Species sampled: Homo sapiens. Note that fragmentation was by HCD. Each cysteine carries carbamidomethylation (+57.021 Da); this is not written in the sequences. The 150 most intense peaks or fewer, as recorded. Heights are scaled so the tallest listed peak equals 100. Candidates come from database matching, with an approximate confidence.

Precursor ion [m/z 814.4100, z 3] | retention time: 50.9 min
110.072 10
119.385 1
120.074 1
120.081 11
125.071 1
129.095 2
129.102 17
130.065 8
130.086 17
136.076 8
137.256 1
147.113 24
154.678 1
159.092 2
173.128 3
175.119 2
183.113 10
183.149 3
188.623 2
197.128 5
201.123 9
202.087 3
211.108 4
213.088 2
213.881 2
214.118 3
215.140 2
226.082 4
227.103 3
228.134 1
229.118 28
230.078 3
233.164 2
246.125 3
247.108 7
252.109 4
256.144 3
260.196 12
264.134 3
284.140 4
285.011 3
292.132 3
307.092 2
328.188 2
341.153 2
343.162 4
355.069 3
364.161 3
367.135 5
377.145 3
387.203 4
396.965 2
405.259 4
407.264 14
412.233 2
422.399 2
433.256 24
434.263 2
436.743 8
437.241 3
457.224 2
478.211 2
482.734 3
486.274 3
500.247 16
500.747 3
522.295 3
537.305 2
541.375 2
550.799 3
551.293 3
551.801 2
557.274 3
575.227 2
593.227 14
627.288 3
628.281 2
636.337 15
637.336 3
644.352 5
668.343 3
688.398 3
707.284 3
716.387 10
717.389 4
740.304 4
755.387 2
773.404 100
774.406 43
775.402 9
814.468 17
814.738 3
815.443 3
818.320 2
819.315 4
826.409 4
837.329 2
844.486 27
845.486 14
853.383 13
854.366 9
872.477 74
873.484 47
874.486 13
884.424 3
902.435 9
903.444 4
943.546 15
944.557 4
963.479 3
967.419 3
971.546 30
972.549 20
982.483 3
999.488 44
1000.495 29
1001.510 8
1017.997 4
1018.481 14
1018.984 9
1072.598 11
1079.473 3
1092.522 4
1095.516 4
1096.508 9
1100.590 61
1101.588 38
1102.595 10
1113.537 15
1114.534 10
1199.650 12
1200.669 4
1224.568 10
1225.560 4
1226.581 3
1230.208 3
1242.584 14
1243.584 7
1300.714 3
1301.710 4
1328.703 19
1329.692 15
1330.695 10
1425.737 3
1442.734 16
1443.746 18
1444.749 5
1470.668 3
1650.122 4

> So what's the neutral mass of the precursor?
2440.208 Da; that is (m/z − 1.00728) times 3.

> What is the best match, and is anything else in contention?
- RLYPWGVVEVENPEHNDFLK [0.99]

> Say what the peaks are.
110.07 imm H, 120.08 imm F, 129.10 y1-H2O, 130.09 y1-NH3, 136.08 imm Y, 147.11 y1, 159.09 imm W, 201.12 VE-CO internal, 211.11 VE-H2O internal, 227.10 PE internal, 229.12 VE internal, 230.08 ND internal, 252.11 HN internal, 256.14 PW-CO internal, 260.20 y2, 284.14 PW internal, 328.19 VVE internal, 343.16 VEN internal, 364.16 PEH internal, 367.14 HND internal, 377.15 NDF internal, 387.20 b6(2+), 405.26 a3, 407.26 y3, 433.26 b3, 434.26 b3 iso1, 436.74 b7(2+), 437.24 b7(2+) iso1, 486.27 b8(2+), 500.25 y8(2+), 500.75 y8(2+) iso1, 522.30 y4, 550.80 b9(2+), 557.27 y9(2+), 593.23 PEHND internal, 636.34 y5, 637.34 y5 iso1, 668.34 PWGVVE internal, 716.39 b5, 717.39 b5 iso1, 740.30 PEHNDF internal, 755.39 b6-H2O, 773.40 b6, 774.41 b6 iso1, 775.40 b6 iso2, 826.41 b14-NH3(2+), 844.49 a7, 845.49 a7 iso1, 872.48 b7, 873.48 b7 iso1, 874.49 b7 iso2, 884.42 y7-H2O, 902.44 y7, 903.44 y7 iso1, 943.55 a8, 944.56 a8 iso1, 971.55 b8, 972.55 b8 iso1, 999.49 y8, 1000.50 y8 iso1, 1018.00 b17(2+), 1072.60 a9, 1095.52 y9-H2O, 1096.51 y9-NH3, 1100.59 b9, 1101.59 b9 iso1, 1102.60 b9 iso2, 1113.54 y9, 1114.53 y9 iso1, 1199.65 b10, 1224.57 y10-H2O, 1242.58 y10, 1243.58 y10 iso1, 1328.70 b11, 1425.74 b12-NH3, 1442.73 b12, 1443.75 b12 iso1, 1444.75 b12 iso2, 1470.67 y12

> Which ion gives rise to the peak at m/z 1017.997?
The peak at m/z 1017.997 comes from b17(2+), that is, the first 17 residues (RLYPWGVVEVENPEHND), charge 2+.

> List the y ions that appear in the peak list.
y1, y2, y3, y4, y5, y7, y8, y9, y10 and y12.